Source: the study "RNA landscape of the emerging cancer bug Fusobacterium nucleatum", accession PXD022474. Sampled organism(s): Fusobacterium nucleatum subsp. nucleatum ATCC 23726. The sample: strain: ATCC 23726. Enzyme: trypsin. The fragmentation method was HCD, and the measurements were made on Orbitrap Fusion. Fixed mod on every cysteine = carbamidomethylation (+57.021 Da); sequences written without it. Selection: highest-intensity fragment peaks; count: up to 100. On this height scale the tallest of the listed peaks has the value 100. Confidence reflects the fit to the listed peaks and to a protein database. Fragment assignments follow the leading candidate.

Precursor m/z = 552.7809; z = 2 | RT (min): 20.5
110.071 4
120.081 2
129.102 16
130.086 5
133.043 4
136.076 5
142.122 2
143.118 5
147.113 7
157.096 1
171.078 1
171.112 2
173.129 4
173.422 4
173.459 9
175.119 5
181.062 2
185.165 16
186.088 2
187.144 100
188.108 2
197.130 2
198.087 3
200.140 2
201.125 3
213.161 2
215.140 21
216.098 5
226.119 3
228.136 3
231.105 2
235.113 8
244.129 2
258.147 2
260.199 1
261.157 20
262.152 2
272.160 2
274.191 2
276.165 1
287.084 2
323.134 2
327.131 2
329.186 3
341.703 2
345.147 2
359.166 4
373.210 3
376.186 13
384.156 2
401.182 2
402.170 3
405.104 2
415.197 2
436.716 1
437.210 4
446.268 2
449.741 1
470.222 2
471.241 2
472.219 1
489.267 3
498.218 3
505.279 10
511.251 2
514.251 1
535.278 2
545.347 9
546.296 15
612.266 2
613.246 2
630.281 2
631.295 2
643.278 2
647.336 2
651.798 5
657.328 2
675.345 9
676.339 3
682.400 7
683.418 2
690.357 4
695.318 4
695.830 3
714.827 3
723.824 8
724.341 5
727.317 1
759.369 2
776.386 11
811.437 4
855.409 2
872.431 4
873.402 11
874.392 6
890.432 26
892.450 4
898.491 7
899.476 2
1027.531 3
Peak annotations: y1 at 147.113, y2 at 261.157, y3 at 376.186, y4 at 489.267, y5 at 546.296, y6 at 675.345, y7 at 776.386, y8 at 890.432, b2 at 215.140, b3 at 329.186, y1-H2O at 129.102, y1-NH3 at 130.086, y2-NH3 at 244.129, y3-NH3 at 359.166, y6-H2O at 657.328, y7-NH3 at 759.369, y8-H2O at 872.431, y8-NH3 at 873.402, y8-H2O^2 at 436.716, y8-NH3^2 at 437.210, b2-H2O at 197.130, a2 at 187.144, int GI-CO at 143.118, int GI at 171.112, int LN-CO at 200.140, int NT at 216.098, int LN at 228.136
Potential peptides:
* TLNTEGIDNK [99%]
Modifications: none; Chemical formula: C45H77N13O19; Monoisotopic mass: 1103.5459 Da; Explained intensity: 56%; Bonds covered: 8 of 9; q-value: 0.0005; From protein: Pyridine nucleotide-disulfide oxidoreductase (HMPREF0397_1349, D5RDR4); Organism: Fusobacterium nucleatum; Neutral mass: 1103.547 Da; Order taken from the database: T1-L2